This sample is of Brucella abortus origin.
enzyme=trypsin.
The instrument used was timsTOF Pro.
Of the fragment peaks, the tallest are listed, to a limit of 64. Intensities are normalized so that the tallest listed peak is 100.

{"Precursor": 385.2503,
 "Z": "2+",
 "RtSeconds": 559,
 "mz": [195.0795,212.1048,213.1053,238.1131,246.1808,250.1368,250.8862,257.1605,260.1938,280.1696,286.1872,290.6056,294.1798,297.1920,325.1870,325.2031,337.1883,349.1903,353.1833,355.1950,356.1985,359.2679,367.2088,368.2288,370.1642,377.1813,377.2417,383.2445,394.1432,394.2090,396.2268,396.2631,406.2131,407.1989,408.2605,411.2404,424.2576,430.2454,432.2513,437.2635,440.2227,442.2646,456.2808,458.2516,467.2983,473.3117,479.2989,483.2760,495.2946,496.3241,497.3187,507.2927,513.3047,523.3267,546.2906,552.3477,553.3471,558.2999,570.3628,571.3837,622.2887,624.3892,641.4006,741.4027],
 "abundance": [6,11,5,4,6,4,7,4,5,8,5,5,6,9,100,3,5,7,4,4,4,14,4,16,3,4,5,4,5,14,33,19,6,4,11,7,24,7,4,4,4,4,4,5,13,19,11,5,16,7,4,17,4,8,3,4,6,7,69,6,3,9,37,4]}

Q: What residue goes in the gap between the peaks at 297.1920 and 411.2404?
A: The observed gap, 114.0484, agrees with the residue mass of asparagine (N), 114.0429.

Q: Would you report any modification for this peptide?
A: None to report.

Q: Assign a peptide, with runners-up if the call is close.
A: KAPNLVK
Assignment confidence: 0.99
Next best: none

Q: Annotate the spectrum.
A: 246.1808 = y2+, 359.2679 = y3+, 473.3117 = y4+, 570.3628 = y5+, 641.4006 = y6+, 297.1920 = b3+, 411.2404 = b4+, 456.2808 = y4-NH3+, 280.1696 = b3-NH3+, 394.2090 = b4-NH3+, 507.2927 = b5-NH3+, 383.2445 = a4+, 325.1870 = int. PNL, 396.2268 = int. APNL, 424.2576 = int. PNLV

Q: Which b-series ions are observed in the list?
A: b3 and b4.

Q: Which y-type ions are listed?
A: y2, y3, y4, y5 and y6.

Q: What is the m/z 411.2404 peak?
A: The identity of the m/z 411.2404 peak is b4+: the first 4 residues (KAPN), charge 1+.

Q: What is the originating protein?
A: 3-5 exonuclease family protein (BruAb1_0117, Q57FQ1), residues 60 to 66.